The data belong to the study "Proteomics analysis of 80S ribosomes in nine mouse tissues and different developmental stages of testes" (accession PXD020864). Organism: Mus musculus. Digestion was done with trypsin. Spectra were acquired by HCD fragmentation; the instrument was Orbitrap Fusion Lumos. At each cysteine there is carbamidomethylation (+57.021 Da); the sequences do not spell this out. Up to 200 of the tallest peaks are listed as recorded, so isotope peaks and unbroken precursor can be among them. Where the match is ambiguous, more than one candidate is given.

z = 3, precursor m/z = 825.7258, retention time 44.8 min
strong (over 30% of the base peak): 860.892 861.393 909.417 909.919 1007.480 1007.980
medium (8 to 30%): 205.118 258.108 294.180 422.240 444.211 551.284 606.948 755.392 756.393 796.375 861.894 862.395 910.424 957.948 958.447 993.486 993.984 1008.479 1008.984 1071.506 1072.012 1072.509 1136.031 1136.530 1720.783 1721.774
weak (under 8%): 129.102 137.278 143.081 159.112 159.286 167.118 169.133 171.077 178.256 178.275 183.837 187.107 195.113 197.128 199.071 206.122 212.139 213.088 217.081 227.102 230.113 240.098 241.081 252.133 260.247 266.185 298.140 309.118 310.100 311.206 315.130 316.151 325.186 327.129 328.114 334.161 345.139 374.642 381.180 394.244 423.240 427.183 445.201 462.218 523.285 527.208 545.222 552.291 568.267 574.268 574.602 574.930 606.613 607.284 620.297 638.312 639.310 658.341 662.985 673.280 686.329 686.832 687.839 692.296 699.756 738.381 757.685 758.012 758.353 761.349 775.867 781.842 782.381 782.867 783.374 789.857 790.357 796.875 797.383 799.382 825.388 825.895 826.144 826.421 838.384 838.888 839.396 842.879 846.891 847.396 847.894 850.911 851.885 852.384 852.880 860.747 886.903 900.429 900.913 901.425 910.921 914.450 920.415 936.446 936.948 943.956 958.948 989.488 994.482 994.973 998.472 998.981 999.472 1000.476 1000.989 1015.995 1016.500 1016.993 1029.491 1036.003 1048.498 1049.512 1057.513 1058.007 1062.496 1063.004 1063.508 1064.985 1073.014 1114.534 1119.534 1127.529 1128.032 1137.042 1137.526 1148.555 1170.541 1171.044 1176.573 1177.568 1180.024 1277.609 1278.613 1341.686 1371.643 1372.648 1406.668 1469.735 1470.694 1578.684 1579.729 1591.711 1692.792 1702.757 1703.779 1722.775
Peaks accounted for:
205.118 y2 +SV
334.161 y3 +E
462.218 y4 +Q
658.341 y6 +PV
755.392 y7 +P
143.081 b2 +AA
315.130 b4 +GD
545.222 b6 +ET
673.280 b8 +GA
1029.491 b11 +KVE
1371.643 b14 +RAD
686.329 b14²⁺
796.375 b16²⁺ +GY
1720.783 b17 +E
860.892 b17²⁺
909.417 b18²⁺ +P
957.948 b19²⁺ +P
1007.480 b20²⁺ +V
1071.506 b21²⁺ +Q
1136.031 b22²⁺ +E
187.107 y2-H2O
316.151 y3-H2O
444.211 y4-H2O
527.208 b6-H2O
620.297 b13-NH3²⁺
1702.757 b17-H2O
851.885 b17-H2O²⁺
900.913 b18-NH3²⁺
998.472 b20-H2O²⁺
1062.496 b21-H2O²⁺
1063.004 b21-NH3²⁺
1127.529 b22-NH3²⁺
1170.541 b23-H2O²⁺
1692.792 a17
167.118 int PP-CO
169.133 int PV-CO
195.113 int PP
197.128 int PV
199.071 int ES-H2O
217.081 int ES
227.102 int EP
230.113 int TGA
240.098 int QE-H2O
258.108 int QE
294.180 int PPV
325.186 int PVQ
327.129 int QES-H2O
345.139 int QES
422.240 int PPVQ
551.284 int PPVQE
638.312 int PPVQES
206.122 y2+i
423.240 int PPVQ+i
552.291 int PPVQE+i
639.310 int PPVQES+i
686.832 b14²⁺+i
756.393 y7+i
796.875 b16²⁺+i
797.383 b16²⁺+2i
852.384 b17-H2O²⁺+i
852.880 b17-H2O²⁺+2i
861.393 b17²⁺+i
861.894 b17²⁺+2i
862.395 b17²⁺+3i
909.919 b18²⁺+i
910.424 b18²⁺+2i
910.921 b18²⁺+3i
958.447 b19²⁺+i
958.948 b19²⁺+2i
998.981 b20-H2O²⁺+i
1007.980 b20²⁺+i
1008.479 b20²⁺+2i
1008.984 b20²⁺+3i
1063.508 b21-NH3²⁺+i
1072.012 b21²⁺+i
1072.509 b21²⁺+2i
1073.014 b21²⁺+3i
1128.032 b22-NH3²⁺+i
1136.530 b22²⁺+i
1171.044 b23-H2O²⁺+i
1372.648 b14+i
1721.774 b17+i
1722.775 b17+2i
Match: AAGDETGAKVERADGYEPPVQESV, almost certain
PTMs: none; Elemental formula: C104H163N29O41; Calculated mass: 2474.1561 Da; Precursor error: -0.2 ppm; Precursor neutral mass: 2474.156 Da; Order taken from the database: G3-D4, E5-T6, G7-A8, K9-E11, R12-D14, G15-Y16, S23-V24